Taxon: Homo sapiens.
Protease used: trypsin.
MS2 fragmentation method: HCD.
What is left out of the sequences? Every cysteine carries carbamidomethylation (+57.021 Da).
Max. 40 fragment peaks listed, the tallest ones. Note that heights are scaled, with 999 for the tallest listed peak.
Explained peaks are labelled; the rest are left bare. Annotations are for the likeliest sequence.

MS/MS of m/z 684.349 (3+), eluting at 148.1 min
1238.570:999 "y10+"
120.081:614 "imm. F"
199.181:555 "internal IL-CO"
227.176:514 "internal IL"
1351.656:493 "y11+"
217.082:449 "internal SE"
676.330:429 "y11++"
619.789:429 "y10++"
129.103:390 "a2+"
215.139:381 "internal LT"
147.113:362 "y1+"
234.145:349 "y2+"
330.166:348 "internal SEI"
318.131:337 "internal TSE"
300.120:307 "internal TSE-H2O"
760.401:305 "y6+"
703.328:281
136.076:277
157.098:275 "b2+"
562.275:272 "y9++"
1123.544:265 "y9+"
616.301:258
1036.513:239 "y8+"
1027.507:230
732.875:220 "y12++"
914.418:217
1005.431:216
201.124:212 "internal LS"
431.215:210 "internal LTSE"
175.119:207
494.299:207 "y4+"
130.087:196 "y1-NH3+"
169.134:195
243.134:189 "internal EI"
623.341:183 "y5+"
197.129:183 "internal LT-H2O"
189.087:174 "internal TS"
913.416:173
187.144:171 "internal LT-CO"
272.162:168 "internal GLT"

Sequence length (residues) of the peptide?
It has 18 residues.

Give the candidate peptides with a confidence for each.
VGLTSEILN(+0.98)SFEHEFLSK (prob. 99%)

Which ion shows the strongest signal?
m/z 1238.570 represents y10+, namely the last 10 residues (NSFEHEFLSK), charge 1+.

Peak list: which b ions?
b2.

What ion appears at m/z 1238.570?
m/z 1238.570 is labelled y10+, which refers to the last 10 residues (NSFEHEFLSK), charge 1+.